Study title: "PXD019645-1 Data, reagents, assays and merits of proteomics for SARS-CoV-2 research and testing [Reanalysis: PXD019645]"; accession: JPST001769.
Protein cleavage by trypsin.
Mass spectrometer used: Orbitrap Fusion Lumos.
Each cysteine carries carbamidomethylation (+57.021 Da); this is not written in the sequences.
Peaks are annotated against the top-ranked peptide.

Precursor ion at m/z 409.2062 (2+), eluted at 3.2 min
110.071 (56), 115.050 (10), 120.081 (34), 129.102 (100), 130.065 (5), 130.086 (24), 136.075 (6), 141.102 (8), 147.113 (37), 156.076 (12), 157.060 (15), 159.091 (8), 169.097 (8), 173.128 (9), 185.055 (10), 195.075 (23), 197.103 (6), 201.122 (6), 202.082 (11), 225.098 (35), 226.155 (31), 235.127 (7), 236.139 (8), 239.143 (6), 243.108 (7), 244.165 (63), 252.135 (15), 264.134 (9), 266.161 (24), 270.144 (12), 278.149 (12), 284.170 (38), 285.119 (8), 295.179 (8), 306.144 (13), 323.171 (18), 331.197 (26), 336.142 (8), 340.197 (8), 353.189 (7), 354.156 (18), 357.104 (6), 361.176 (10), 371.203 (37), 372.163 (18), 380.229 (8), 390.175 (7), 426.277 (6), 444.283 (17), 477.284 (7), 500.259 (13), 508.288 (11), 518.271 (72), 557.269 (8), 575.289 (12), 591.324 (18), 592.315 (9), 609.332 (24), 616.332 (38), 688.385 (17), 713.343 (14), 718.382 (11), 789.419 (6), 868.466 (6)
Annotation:
| m/z | ion |
|---|---|
| 129.102 | y1-H2O |
| 130.086 | y1-NH3 |
| 147.113 | y1 |
| 185.055 | b2-NH3 |
| 202.082 | b2 |
| 226.155 | y2-H2O |
| 244.165 | y2 |
| 331.197 | y3 |
| 357.104 | b4-NH3 |
| 444.283 | y4 |
| 616.332 | y6 |
| 713.343 | y7-NH3 |
Sequence: SNGDLSPK - secure
Mods: none
Chemical formula: C33H56N10O14
Calculated monoisotopic mass: 816.3977 Da
Share of listed intensity explained: 33%
Observed mass: 816.398 Da
Order not shown by the fragments: S1-N2, G3-D4